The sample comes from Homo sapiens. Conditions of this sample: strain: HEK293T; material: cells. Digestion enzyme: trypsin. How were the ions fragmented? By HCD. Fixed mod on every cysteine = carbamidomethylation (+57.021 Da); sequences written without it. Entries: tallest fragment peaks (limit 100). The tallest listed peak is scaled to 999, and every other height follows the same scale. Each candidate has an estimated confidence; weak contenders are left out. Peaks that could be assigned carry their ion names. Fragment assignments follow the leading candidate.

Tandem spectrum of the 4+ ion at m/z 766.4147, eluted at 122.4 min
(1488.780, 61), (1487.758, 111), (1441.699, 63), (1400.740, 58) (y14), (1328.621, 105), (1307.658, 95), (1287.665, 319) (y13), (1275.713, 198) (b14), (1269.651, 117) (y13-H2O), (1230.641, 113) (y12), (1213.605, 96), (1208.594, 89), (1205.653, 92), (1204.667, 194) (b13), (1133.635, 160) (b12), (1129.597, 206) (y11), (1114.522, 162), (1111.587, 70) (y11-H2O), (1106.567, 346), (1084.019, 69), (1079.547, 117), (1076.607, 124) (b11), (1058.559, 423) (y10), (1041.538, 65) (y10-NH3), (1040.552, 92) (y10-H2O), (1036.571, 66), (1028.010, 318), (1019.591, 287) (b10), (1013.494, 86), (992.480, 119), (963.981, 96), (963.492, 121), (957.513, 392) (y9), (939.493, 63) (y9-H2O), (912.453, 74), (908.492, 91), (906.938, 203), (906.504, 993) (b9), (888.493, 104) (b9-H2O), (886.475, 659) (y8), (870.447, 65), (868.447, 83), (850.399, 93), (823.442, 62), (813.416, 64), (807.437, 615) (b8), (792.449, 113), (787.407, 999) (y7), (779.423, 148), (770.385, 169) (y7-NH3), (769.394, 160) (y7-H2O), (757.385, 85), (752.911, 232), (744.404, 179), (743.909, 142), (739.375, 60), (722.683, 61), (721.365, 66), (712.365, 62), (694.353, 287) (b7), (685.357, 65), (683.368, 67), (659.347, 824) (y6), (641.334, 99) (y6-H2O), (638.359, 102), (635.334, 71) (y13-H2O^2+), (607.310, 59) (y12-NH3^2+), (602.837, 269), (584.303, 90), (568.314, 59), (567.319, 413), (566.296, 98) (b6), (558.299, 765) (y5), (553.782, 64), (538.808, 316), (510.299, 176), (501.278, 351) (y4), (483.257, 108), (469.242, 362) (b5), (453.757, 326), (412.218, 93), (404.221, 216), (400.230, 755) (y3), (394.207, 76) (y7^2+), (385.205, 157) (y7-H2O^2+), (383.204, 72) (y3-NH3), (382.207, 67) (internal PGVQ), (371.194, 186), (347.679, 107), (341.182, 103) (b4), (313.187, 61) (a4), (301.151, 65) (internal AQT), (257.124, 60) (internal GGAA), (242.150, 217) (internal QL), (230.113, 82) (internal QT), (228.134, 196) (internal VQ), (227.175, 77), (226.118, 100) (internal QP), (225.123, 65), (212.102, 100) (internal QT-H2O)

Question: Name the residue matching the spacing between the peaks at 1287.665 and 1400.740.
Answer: The match is leucine or isoleucine (L/I): gap 113.075, residue mass 113.084.

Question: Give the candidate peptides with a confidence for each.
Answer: SPGVQPQLVLGGAAQTASLGTATAVQTGTPQR
How sure: highly likely
Next best: PSGVQPQLVLGGAAQTASLGTATAVQTGTPQR, less likely
The peaks leave doubt about the order of one residue pair.

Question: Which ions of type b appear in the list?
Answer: b4, b5, b6, b7, b8, b9, b10, b11, b12, b13 and b14.

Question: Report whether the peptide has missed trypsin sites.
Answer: There are none.